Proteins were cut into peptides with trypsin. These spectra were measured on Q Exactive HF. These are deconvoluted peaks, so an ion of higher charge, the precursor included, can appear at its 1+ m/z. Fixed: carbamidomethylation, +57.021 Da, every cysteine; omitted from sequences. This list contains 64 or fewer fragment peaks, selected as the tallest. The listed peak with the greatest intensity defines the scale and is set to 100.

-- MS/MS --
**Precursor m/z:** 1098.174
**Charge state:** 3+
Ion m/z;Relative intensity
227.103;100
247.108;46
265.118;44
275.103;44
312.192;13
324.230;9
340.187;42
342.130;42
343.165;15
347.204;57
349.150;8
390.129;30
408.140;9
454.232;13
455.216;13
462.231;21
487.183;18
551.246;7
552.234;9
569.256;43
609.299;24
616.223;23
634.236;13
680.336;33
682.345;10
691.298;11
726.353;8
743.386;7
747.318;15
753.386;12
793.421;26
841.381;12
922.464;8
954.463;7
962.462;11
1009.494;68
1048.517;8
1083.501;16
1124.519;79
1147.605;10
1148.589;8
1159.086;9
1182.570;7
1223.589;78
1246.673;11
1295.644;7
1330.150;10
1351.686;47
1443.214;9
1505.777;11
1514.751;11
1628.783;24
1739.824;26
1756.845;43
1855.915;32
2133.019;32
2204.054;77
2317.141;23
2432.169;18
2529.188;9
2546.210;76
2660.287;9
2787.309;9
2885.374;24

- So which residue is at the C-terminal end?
  That is arginine (R).

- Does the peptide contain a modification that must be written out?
  The answer is no.

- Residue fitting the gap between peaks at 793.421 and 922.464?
  Spacing 129.043 -> glutamate (E), residue mass 129.043.

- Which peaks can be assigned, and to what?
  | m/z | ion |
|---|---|
| 347.20 | y_3 |
| 462.23 | y_4 |
| 609.30 | y_5 |
| 680.34 | y_6 |
| 793.42 | y_7 |
| 922.46 | y_8 |
| 1009.49 | y_9 |
| 1124.52 | y_10 |
| 1223.59 | y_11 |
| 1351.69 | y_12 |
| 1514.75 | y_13 |
| 1628.78 | y_14 |
| 1756.85 | y_15 |
| 1855.92 | y_16 |
| 2133.02 | y_18 |
| 2204.05 | y_19 |
| 2317.14 | y_20 |
| 1159.09 | y_20^2 |
| 2432.17 | y_21 |
| 2546.21 | y_22 |
| 1330.15 | y_23^2 |
| 2885.37 | y_25 |
| 1443.21 | y_25^2 |
| 962.46 | y_25^3 |
| 408.14 | b_3 |
| 634.24 | b_5 |
| 747.32 | b_6 |
| 1739.82 | y_15-NH3 |
| 2529.19 | y_22-NH3 |
| 275.10 | b_2-H2O |
| 390.13 | b_3-H2O |
| 487.18 | b_4-H2O |
| 616.22 | b_5-H2O |
| 265.12 | a_2 |
| 227.10 | PE internal |
| 340.19 | PEI internal |
| 342.13 | DPE internal |
| 349.15 | ANY internal |
| 454.23 | PEIN internal |
| 455.22 | DPEI internal |
| 569.26 | PEIND internal |

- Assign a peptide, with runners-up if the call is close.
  {"EYDPEINDIANYVQNYKVDSELAFDTAR": "probable, 90%"}